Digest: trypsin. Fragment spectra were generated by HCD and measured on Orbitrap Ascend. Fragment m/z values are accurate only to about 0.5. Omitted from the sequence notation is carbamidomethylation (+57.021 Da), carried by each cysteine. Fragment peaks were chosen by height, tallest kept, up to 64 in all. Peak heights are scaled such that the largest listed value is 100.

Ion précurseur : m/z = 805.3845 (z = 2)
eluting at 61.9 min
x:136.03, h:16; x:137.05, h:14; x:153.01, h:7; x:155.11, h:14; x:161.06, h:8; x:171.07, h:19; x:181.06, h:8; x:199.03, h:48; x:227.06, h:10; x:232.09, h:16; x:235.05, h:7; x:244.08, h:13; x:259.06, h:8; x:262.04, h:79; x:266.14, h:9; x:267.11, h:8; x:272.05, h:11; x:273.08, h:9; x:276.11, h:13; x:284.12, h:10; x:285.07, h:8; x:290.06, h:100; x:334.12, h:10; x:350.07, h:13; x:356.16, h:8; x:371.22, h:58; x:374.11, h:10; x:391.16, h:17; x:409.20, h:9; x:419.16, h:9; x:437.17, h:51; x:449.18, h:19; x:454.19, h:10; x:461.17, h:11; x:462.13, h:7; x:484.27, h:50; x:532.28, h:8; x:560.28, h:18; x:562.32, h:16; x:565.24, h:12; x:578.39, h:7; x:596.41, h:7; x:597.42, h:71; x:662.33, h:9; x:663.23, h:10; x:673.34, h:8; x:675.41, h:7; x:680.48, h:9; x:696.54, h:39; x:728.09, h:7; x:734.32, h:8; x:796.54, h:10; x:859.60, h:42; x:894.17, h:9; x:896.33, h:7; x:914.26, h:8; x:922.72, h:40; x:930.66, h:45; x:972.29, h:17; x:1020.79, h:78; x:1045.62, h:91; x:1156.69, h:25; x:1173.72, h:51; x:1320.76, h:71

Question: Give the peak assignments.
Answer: y1+ +K(+8.01) at 155.11, y2+ +E at 284.12, y3+ +S at 371.22, y4+ +L at 484.27, y5+ +L at 597.42, y6+ +V at 696.54, y7+ +Y at 859.60, y8+ +A at 930.66, y9+ +D at 1045.62, y10+ +Q at 1173.72, y11+ +F at 1320.76, b2+ +CE at 290.06, b3+ +F at 437.17, b4+ +Q at 565.24, b5+ +D at 680.48, b7+ +AY at 914.26, y2-H2O+ at 266.14, y10-NH3+ at 1156.69, y10-H2O++ at 578.39, b2-H2O+ at 272.05, b3-H2O+ at 419.16, b5-H2O+ at 662.33, b5-NH3+ at 663.23, b6-NH3+ at 734.32, b7-H2O+ at 896.33, a2+ at 262.04, a3+ at 409.20, precursor-H2O++ at 796.54, Y immonium at 136.03

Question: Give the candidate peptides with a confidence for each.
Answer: CEFQDAYVLLSEK(+8.01)
Match confidence: very strong, 99%

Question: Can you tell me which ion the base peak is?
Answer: m/z 290.06 is identified as b2+, representing the first 2 residues (CE), charge 1+.

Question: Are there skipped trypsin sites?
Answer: Zero missed sites.

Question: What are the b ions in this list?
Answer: b2, b3, b4, b5 and b7.

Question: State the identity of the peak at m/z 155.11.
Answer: Ion y1+ is the peak at m/z 155.11: the last residue (K), charge 1+.